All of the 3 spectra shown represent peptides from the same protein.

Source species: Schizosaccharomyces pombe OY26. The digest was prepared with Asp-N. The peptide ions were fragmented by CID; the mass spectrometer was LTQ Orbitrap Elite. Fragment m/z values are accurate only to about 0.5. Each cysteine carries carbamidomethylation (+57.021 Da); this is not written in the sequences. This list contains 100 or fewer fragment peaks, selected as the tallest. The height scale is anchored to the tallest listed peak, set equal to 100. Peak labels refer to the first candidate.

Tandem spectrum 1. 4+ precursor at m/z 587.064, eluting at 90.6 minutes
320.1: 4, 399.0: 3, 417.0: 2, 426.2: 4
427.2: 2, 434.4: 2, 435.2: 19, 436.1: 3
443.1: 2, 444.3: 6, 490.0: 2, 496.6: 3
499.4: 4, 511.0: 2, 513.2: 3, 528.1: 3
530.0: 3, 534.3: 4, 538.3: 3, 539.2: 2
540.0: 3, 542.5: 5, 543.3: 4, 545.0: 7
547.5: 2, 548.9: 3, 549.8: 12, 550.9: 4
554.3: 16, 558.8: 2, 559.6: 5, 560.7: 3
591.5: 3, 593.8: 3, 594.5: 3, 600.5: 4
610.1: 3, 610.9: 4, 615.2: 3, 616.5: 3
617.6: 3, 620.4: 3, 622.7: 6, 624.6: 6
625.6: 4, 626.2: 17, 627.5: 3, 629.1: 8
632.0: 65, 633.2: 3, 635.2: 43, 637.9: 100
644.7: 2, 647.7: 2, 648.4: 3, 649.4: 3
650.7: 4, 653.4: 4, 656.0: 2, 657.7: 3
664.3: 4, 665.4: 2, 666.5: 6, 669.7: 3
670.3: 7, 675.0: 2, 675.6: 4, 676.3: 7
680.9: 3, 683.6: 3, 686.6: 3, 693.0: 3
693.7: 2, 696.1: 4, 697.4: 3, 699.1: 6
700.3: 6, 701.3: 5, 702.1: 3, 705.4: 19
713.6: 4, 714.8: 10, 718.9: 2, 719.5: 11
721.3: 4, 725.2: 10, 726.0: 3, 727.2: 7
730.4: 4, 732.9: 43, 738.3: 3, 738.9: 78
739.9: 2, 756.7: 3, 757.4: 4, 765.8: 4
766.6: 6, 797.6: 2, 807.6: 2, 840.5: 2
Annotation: y(17)³⁺ at 637.9, b(20)³⁺ at 738.9, b(19)³⁺ at 705.4, b(4) at 435.2, y(19)³⁺ at 725.2, b(3) at 320.1, b(4) iso1 at 436.1
Interpretation: DGFDPRGNIKVLFATNRPNTL [confident, 98%]

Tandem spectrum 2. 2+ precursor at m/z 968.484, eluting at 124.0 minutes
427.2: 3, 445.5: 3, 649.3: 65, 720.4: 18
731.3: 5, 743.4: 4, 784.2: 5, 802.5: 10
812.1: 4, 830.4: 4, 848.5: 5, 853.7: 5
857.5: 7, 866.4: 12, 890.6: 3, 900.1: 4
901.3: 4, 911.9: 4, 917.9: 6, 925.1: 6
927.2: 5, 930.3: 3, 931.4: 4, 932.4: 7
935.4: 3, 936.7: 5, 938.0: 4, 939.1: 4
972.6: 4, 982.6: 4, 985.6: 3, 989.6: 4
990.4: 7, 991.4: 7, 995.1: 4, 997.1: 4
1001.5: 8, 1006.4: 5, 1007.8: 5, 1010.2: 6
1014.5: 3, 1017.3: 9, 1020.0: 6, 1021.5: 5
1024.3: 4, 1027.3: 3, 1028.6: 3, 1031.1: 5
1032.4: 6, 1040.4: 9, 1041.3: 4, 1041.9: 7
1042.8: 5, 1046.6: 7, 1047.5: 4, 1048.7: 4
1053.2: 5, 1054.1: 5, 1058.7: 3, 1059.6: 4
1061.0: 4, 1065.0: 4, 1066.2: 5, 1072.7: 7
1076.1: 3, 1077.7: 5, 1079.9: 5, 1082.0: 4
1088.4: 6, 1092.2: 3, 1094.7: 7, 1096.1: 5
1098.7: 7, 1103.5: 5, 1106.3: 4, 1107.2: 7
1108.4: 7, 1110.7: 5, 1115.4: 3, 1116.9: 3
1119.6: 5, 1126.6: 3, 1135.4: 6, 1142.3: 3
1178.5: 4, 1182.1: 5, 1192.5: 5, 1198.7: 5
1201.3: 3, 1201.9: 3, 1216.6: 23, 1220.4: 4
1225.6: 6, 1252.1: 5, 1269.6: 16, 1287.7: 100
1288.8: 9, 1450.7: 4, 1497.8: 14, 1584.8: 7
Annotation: b(13) at 1287.7, y(5) at 649.3, b(12) at 1216.6, y(6) at 720.4, b(13)-H2O at 1269.6, b(15) at 1497.8, b(17)²⁺ at 866.4, b(13) iso1 at 1288.8, b(10) at 1046.6, b(16) at 1584.8, b(12)-H2O at 1198.7, b(11) at 1103.5, b(10) iso1 at 1047.5, b(8) at 830.4, y(13) at 1450.7, b(7) at 743.4, y(8) at 890.6
Interpretation: DTVGIKESDTGLAPISFW [fairly confident, 90%]

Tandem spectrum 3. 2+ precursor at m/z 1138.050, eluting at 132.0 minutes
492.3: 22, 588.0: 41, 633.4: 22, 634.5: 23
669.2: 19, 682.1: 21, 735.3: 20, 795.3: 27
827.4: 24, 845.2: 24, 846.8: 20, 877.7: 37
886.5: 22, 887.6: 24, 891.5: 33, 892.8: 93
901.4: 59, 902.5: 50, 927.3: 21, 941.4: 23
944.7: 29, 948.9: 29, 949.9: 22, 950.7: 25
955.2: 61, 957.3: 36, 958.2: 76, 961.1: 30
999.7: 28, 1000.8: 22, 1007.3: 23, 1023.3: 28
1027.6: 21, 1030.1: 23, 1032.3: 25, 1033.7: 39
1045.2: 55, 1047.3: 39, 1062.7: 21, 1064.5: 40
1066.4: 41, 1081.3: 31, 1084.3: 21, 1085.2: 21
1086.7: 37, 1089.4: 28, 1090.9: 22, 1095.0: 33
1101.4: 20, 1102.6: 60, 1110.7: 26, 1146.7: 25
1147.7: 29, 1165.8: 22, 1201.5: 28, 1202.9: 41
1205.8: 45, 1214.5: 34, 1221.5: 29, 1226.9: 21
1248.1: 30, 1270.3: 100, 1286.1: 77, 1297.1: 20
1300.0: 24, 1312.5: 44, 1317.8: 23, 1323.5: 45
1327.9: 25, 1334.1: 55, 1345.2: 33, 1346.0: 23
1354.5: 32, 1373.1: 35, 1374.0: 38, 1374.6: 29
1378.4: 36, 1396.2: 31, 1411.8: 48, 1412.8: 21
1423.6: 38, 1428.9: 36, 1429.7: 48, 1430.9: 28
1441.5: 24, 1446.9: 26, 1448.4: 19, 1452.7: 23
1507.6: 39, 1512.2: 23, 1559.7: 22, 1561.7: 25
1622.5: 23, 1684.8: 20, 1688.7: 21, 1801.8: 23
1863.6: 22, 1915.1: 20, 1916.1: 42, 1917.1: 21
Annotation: b(18)²⁺ at 958.2, b(7) at 588.0, b(12) at 1214.5, y(19)²⁺ at 1023.3, b(17) at 1801.8, b(15) at 1559.7, b(16) at 1688.7
Interpretation: DDGAGGDNEVQRTMLELITQL [fairly confident, 95%]

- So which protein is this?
  26S proteasome regulatory subunit 7 homolog (rpt1, O42931).

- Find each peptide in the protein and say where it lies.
  DTVGIKESDTGLAPISFW (63-80), DDGAGGDNEVQRTMLELITQL (290-310), DGFDPRGNIKVLFATNRPNTL (311-331).

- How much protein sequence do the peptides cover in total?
  Out of 438 residues, 60; that is 14%.